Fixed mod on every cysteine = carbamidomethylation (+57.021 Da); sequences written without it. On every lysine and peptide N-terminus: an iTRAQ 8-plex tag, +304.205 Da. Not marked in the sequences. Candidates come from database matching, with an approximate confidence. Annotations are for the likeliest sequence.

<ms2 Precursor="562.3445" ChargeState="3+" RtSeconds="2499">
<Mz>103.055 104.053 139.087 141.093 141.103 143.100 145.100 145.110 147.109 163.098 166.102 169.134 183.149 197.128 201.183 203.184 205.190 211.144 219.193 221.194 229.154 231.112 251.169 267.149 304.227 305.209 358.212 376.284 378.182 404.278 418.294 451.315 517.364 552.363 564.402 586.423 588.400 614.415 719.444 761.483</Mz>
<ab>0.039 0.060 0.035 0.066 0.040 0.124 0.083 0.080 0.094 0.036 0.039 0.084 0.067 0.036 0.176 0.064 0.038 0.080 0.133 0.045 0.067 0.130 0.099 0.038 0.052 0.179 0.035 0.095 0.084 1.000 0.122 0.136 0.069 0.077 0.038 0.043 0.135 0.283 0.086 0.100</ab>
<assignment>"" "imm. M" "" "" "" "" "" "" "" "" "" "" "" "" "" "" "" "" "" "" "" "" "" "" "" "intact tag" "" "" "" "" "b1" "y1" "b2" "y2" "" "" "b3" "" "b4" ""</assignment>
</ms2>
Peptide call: LVAMFAPVTK
Estimated confidence: very high, 99%
Modified residues: only the fixed ones; Molecular formula: C65[13C]14H133N17[15N]2O18S; Precursor mass error: -5.4 ppm; Explained intensity: 20%; Precursor neutral mass: 1684.012 Da; Peptide ends: one end was not made by the enzyme; Stretches of unproven order: F5-V8

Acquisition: In terms of species, the sample is from Microcystis aeruginosa. Recorded for this sample: strain: FACHB-905; material: cells; medium: BG-11 with varied phosphorus; time: 7 days; mixed conditions: phosphorus 5.4 mg/L (2 replicates), 0.054 mg/L (3 replicates), 0 mg/L (3 replicates); fraction: SCX fraction 5. Enzyme: trypsin. MS instrument: Q Exactive HF | fragmentation: HCD.